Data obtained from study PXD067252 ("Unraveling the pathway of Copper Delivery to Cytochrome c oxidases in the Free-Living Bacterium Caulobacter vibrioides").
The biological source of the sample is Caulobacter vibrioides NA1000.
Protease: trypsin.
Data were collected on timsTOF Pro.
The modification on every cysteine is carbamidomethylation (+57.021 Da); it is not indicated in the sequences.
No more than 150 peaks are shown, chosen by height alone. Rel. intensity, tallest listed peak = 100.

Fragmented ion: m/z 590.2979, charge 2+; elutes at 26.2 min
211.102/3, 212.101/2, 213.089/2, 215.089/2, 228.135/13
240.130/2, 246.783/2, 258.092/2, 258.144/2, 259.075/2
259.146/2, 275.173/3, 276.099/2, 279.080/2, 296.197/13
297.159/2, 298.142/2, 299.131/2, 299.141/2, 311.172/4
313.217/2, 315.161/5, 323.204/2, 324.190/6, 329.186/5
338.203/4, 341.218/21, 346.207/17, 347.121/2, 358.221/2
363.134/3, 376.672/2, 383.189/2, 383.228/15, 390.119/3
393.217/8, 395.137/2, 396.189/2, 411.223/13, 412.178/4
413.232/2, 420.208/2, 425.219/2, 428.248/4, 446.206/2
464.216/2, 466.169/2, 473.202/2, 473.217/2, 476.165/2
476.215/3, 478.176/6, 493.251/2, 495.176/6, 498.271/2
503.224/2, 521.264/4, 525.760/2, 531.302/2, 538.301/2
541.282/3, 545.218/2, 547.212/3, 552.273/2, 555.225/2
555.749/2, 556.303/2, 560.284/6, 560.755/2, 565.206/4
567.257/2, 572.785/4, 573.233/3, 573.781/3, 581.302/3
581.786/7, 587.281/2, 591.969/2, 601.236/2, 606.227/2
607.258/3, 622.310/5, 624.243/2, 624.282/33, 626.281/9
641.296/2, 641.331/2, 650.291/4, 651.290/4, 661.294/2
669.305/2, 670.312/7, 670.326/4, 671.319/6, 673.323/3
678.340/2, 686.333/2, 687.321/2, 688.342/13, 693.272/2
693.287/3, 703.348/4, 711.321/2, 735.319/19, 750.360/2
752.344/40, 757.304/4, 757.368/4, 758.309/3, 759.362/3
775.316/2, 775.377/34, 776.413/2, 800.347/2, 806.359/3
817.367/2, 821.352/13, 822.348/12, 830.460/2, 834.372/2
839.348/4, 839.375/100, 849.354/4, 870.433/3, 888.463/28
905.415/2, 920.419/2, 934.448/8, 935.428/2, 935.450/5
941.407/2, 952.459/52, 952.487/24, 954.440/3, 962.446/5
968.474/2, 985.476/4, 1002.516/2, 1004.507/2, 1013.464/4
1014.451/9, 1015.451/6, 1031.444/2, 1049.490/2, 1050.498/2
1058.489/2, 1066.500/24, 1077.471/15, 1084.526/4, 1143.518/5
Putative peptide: LNLSQMM(ox)AQK (likely, 75%); LNLSQM(ox)MAQK (unlikely, 25%)
Taxon: Caulobacter vibrioides
Measured neutral mass: 1178.581 Da
Fragment annotation (top candidate): 228.14 b2, 258.14 y2-NH3, 275.17 y2, 313.22 a3, 323.20 b3-H2O, 324.19 b3-NH3, 329.19 y3-NH3, 341.22 b3, 346.21 y3, 376.67 y6^2, 411.22 b4-NH3, 428.25 b4, 476.22 y4-NH3, 478.18 internal QMM(ox)A, 493.25 y4, 538.30 b5-H2O, 556.30 b5, 560.28 y5-CH4SO, 581.30 p-H2O^2, 581.79 p-NH3^2, 607.26 y5-NH3, 624.28 y5, 670.33 b6-NH3, 688.34 y6-CH4SO, 735.32 y6-NH3, 752.34 y6, 775.38 y7-CH4SO, 817.37 b7-NH3, 821.35 y7-H2O, 834.37 b7, 839.38 y7, 888.46 y8-CH4SO, 905.42 b8, 934.45 y8-H2O, 935.43 y8-NH3, 935.45 y8-H2O+i, 952.46 y8, 1049.49 y9-NH3, 1050.50 y9-NH3+i, 1066.50 y9